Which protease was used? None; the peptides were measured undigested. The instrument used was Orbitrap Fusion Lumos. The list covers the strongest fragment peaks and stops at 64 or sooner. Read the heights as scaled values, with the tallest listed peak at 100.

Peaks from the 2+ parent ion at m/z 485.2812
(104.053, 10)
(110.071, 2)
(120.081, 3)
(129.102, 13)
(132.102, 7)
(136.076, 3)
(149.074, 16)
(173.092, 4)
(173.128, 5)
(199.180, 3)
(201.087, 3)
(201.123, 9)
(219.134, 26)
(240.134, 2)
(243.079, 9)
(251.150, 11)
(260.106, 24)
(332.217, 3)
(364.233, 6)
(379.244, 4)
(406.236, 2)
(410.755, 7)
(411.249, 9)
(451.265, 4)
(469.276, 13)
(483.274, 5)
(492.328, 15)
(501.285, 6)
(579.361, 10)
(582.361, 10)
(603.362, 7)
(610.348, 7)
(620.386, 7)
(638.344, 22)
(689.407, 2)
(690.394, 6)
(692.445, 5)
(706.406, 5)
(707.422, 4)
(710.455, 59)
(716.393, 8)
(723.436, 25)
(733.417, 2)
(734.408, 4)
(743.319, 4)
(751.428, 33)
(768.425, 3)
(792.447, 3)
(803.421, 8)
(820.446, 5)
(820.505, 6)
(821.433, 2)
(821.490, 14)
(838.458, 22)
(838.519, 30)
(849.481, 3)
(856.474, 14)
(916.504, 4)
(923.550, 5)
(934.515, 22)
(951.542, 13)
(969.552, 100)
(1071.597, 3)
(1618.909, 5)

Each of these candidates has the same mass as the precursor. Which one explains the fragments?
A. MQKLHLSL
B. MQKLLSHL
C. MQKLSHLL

A, i.e. MQKLHLSL.

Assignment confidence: 0.99
Fragment matches:
132.102 y1
219.134 y2
332.217 y3
469.276 y4
582.361 y5
710.455 y6
838.519 y7
260.106 b2
501.285 b4
638.344 b5
751.428 b6
838.458 b7
201.123 y2-H2O
451.265 y4-H2O
692.445 y6-H2O
820.505 y7-H2O
821.490 y7-NH3
410.755 y7-H2O^2+
411.249 y7-NH3^2+
243.079 b2-NH3
483.274 b4-H2O
733.417 b6-H2O
734.408 b6-NH3
820.446 b7-H2O
821.433 b7-NH3
610.348 a5
723.436 a6
969.552 parent
251.150 internal-LH
364.233 internal-LHL
379.244 internal-KLH
492.328 internal-KLHL
104.053 imm. M
110.071 imm. H